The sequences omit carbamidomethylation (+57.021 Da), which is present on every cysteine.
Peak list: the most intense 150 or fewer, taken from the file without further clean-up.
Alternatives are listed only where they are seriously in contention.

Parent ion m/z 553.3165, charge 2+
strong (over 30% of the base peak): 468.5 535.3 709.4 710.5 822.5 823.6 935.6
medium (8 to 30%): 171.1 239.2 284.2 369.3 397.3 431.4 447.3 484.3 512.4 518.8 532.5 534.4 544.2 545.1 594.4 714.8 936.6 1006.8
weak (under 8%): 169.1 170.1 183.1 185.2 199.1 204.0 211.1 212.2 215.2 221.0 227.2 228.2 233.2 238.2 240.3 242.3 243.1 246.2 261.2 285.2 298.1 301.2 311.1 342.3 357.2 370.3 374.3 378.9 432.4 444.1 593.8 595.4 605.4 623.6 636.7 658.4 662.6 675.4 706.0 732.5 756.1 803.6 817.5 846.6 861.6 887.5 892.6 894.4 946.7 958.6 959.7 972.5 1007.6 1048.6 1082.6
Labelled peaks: 246.2: y2; 374.3: y3; 431.4: y4; 594.4: y5; 709.4: y6; 822.5: y7; 935.6: y8; 468.5: y8 2+; 1006.8: y9; 171.1: b2; 284.2: b3; 397.3: b4; 512.4: b5; 675.4: b6; 732.5: b7; 357.2: y3-NH3; 369.3: a4; 484.3: a5; 544.2: precursor-H2O 2+; 595.4: y5 isotope; 710.5: y6 isotope; 823.6: y7 isotope; 936.6: y8 isotope; 1007.6: y9 isotope
Best match: VALLDYGQVK
Estimated probability: 99%
Close rivals: n/a
PTMs: none; Formula: C51H84N12O15; Calculated monoisotopic mass: 1104.6179 Da; Precursor error: +0.5 ppm; Matched intensity: 70%; Bond coverage: 8 of 9; Neutral mass: 1104.618 Da

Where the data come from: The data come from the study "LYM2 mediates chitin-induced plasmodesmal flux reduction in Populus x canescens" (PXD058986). Species of origin: Populus tremula x Populus alba. Sample details: strain: INRA 717-1B4; material: leaf; extract: chitin bead affinity pull-down, SDS-PAGE gel slice in-gel tryptic digest. Digestion of the proteins employed trypsin. Recorded on LTQ Orbitrap Velos. MS2 resolution: low (0.5 m/z tolerance).